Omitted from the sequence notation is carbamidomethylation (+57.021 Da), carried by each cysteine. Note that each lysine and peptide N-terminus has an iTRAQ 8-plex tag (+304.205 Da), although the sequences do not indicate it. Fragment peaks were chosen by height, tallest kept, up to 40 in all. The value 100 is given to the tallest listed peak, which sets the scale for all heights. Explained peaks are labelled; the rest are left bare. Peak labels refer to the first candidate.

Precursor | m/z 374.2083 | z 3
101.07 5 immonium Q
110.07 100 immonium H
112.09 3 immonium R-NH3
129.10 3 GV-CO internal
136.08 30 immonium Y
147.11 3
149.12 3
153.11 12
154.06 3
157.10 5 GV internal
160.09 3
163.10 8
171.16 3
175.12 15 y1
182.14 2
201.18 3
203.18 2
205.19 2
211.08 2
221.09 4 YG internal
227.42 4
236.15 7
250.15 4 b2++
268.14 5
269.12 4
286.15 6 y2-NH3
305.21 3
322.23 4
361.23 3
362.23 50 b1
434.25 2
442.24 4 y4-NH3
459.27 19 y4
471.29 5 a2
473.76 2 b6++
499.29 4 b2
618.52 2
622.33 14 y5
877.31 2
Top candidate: GHYGVQR
Probability: 85%
PTMs: only the fixed ones
Elemental formula: C42[13C]7H77N16[15N]O13
Share of listed intensity explained: 77%
Backbone bonds with an ion: 4 of 6
Measured neutral mass: 1119.603 Da

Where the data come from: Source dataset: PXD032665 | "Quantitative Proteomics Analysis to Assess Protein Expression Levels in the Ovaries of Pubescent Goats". Species sampled: Capra hircus. Recorded for this sample: strain: Anhui white goat; material: ovary; itraq mix: prepubertal and pubertal ovaries. Cleavage enzyme: trypsin. These spectra were measured on Q Exactive HF.